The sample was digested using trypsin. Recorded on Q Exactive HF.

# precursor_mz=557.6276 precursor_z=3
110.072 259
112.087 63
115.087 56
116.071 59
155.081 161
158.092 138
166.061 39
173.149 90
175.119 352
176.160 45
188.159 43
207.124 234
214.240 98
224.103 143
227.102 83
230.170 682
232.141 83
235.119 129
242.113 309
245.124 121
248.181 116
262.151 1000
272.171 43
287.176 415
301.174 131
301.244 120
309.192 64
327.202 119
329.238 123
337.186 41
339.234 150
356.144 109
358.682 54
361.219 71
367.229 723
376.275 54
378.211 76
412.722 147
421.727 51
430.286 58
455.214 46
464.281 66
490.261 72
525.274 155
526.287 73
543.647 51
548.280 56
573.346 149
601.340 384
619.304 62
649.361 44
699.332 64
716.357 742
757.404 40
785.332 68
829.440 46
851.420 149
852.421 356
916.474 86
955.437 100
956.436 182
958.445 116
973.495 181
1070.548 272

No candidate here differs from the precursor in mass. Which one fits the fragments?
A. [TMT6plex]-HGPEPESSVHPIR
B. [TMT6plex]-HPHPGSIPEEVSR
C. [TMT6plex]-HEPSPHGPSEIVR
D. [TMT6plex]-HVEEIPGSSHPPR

B, which is [TMT6plex]-HPHPGSIPEEVSR. b and y ions that find a matching peak: 2 for A, 17 for B, 4 for C and 3 for D.

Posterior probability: 0.99
Ions assigned: 110.072: immonium H | 112.087: immonium R-NH3 | 155.081: internal PG | 158.092: y1-NH3 | 175.119: y1 | 207.124: internal PH-CO | 224.103: internal PGS-H2O | 227.102: internal PE | 230.170: cleaved tag | 235.119: internal PH | 242.113: internal PGS | 245.124: y2-NH3 | 262.151: y2 | 301.174: b3++ | 339.234: a1 | 356.144: internal PEE | 358.682: y6++ | 361.219: y3 | 367.229: b1 | 378.211: b5++ | 412.722: b6-H2O++ | 421.727: b6++ | 455.214: internal PEEV | 464.281: b2 | 490.261: y4 | 573.346: a3 | 601.340: b3 | 619.304: y5 | 699.332: y6-NH3 | 716.357: y6 | 829.440: y7 | 916.474: y8 | 973.495: y9 | 1070.548: y10